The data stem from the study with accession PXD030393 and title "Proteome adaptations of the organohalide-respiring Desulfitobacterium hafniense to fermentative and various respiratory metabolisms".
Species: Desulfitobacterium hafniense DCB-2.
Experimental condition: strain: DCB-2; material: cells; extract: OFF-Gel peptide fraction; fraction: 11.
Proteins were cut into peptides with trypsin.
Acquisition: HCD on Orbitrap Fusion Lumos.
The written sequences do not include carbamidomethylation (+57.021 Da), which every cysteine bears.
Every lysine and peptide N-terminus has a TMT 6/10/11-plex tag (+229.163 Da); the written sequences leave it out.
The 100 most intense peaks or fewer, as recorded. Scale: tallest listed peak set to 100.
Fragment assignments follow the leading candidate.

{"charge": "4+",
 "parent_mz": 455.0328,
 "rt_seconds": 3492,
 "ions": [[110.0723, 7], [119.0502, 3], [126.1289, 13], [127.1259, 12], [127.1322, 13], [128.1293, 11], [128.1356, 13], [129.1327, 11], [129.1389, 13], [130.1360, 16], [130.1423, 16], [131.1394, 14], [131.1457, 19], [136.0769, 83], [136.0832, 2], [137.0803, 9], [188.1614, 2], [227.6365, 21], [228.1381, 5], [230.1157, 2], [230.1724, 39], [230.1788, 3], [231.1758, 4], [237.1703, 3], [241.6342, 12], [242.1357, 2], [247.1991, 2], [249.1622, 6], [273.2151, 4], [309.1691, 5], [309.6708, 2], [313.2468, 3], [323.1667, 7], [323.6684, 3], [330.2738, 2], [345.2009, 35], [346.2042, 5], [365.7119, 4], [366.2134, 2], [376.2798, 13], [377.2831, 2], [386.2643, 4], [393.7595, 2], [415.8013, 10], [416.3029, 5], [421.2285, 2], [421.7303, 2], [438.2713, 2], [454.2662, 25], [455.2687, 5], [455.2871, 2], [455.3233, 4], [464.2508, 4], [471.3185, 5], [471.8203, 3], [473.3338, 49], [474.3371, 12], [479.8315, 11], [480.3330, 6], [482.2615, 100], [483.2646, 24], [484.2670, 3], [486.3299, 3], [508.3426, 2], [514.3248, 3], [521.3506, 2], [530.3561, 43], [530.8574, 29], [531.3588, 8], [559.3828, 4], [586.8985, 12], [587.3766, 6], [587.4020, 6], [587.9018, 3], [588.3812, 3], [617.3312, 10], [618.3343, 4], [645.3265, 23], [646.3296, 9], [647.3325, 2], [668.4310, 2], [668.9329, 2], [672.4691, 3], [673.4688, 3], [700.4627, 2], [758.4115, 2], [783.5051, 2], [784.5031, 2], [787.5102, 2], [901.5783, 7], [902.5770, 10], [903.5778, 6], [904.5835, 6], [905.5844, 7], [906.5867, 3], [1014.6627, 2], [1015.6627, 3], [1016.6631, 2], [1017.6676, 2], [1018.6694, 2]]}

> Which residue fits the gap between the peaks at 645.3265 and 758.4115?
The residue matching the gap of 113.0850 is leucine or isoleucine (L/I), residue mass 113.0841.

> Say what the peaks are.
376.2798 y1 | 473.3338 y2 | 237.1703 y2^2+ | 415.8013 y3^2+ | 479.8315 y4^2+ | 530.3561 y5^2+ | 586.8985 y6^2+ | 668.4310 y7^2+ | 345.2009 b1 | 482.2615 b2 | 241.6342 b2^2+ | 645.3265 b3 | 323.1667 b3^2+ | 758.4115 b4 | 455.3233 y2-H2O | 471.3185 y4-NH3^2+ | 521.3506 y5-H2O^2+ | 464.2508 b2-H2O | 421.2285 b5-H2O^2+ | 617.3312 a3 | 230.1157 internal TQ | 486.3299 internal QK | 587.3766 internal TQK | 700.4627 internal ITQK | 110.0723 immonium H | 136.0769 immonium Y | 230.1724 whole tag | 126.1289 tag reporter | 127.1259 tag reporter | 127.1322 tag reporter | 128.1293 tag reporter | 128.1356 tag reporter | 129.1327 tag reporter | 129.1389 tag reporter | 130.1360 tag reporter | 130.1423 tag reporter | 131.1394 tag reporter | 131.1457 tag reporter | 137.0803 immonium Y iso1 | 231.1758 whole tag iso1 | 242.1357 b2^2+ iso1 | 323.6684 b3^2+ iso1 | 346.2042 b1 iso1 | 377.2831 y1 iso1 | 416.3029 y3^2+ iso1 | 421.7303 b5-H2O^2+ iso1 | 471.8203 y4-NH3^2+ iso1 | 474.3371 y2 iso1 | 480.3330 y4^2+ iso1 | 483.2646 b2 iso1 | 484.2670 b2 iso2 | 530.8574 y5^2+ iso1 | 531.3588 y5^2+ iso2 | 587.4020 y6^2+ iso1 | 587.9018 y6^2+ iso2 | 588.3812 internal TQK iso1 | 618.3343 a3 iso1 | 646.3296 b3 iso1 | 647.3325 b3 iso2 | 668.9329 y7^2+ iso1

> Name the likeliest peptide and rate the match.
DHYITQKPK
Estimated probability: 99%

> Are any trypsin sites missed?
No.

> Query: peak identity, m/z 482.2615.
m/z 482.2615, ion b2, the first 2 residues (DH), charge 1+.

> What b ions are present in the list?
b1, b2, b3 and b4.